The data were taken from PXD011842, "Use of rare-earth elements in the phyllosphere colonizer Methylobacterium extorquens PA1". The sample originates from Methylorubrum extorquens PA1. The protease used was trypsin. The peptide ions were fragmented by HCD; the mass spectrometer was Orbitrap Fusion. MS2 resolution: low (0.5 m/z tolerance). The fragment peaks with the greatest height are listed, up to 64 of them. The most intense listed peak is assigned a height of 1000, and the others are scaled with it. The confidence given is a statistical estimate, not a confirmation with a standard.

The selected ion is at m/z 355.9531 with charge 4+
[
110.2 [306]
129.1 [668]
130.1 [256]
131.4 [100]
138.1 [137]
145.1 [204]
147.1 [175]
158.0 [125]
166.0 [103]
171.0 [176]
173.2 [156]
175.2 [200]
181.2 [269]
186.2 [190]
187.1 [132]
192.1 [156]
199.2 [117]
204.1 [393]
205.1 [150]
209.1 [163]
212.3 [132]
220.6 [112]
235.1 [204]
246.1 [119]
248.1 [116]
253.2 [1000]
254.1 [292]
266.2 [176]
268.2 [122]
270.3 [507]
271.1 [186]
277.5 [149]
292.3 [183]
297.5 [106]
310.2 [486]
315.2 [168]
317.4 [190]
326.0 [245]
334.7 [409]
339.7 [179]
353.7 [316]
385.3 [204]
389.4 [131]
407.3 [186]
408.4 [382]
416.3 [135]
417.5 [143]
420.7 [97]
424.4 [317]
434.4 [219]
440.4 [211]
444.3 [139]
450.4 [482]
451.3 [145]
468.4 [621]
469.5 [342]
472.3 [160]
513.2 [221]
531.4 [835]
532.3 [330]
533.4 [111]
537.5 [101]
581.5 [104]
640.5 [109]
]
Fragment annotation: y1 +K (147.1); y2 +G (204.1); y4 +TE (434.4); y5 +P (531.4); y6(2+) +H (334.7); y8(2+) +TA (420.7); b2 +IR (270.3); b4 +PT (468.4); b5 +I (581.5); y2-H2O (186.2); y3-H2O (315.2); y4-H2O (416.3); b4-H2O (450.4); a4 (440.4); immonium H (110.2); y5 M+1 (532.3)
Best candidate: IRPTITAHPTEGK, 99%
Modifications: none; Chemical formula: C62H105N19O19; Calculated mass: 1419.7834 Da; Mass error: -0.1 ppm; Share of listed intensity explained: 34%; Bond coverage: 8 of 12; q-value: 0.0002; From protein: Phosphoenolpyruvate carboxylase (ppc, A0A1S1P929); Residues: 135-147; Observed mass: 1419.783 Da; Order not shown by the fragments: I1-R2, P3-T4, T6-A7, T10-E11